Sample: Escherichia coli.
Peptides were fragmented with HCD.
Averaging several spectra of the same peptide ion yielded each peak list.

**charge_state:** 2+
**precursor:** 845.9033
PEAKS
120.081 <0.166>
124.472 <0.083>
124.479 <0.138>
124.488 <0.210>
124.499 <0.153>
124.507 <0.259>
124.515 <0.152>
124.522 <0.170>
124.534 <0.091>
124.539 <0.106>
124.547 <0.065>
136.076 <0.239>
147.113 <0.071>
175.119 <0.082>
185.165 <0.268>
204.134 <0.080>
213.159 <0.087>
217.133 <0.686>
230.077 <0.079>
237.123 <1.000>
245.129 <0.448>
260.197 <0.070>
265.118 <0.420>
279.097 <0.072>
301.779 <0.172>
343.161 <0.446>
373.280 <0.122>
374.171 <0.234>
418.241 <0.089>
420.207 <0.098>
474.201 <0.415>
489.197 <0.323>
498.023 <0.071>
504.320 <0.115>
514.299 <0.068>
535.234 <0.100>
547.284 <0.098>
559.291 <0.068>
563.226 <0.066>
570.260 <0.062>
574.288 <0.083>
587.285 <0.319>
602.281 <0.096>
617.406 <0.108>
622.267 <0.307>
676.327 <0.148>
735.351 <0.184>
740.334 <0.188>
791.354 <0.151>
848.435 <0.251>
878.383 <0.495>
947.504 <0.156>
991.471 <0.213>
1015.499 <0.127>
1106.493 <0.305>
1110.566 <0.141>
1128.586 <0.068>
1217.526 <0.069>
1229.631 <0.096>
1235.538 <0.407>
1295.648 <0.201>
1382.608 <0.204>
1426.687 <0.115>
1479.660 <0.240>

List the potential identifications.
TYMGGAYVLISDTDGK
ID confidence: near certain, 99%
Other possibilities: -

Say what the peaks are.
237.123 (a2+); 265.118 (b2+); 622.267 (y6+); 848.435 (y8+); 136.076 (immonium Y); 1295.648 (y13+); 735.351 (y7+); 947.504 (y9+); 1110.566 (y10+); 1426.687 (y14+); 535.234 (y5+); 420.207 (y4+); 204.134 (y2+); 147.113 (y1+); 563.226 (b6-H2O+)

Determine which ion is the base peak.
m/z 237.123 is labelled a2+, which refers to the first 2 residues (TY), charge 1+, minus CO.

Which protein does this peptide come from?
Nickel/cobalt homeostasis protein RcnB (rcnB, P64534), residues 84 to 99.

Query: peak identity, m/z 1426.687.
The signal at m/z 1426.687 corresponds to y14+, namely the last 14 residues (MGGAYVLISDTDGK), charge 1+.